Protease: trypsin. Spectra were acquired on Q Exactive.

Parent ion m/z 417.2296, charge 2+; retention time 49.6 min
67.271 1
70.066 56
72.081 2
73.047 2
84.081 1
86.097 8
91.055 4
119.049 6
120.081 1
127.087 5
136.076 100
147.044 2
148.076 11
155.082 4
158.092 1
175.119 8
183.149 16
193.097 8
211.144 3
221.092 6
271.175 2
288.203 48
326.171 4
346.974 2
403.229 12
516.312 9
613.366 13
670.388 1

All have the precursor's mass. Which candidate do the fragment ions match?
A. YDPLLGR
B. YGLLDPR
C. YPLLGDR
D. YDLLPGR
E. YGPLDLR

Selected: E, YGPLDLR.

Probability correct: 99%
Fragment annotation:
immonium P 70.066
immonium L/I 86.097
internal GP-CO 127.087
immonium Y 136.076
internal GP 155.082
y1-NH3+ 158.092
y1+ 175.119
internal PL-CO 183.149
a2+ 193.097
internal PL 211.144
b2+ 221.092
y2-NH3+ 271.175
y2+ 288.203
internal PLD 326.171
y3+ 403.229
y4+ 516.312
y5+ 613.366
y6+ 670.388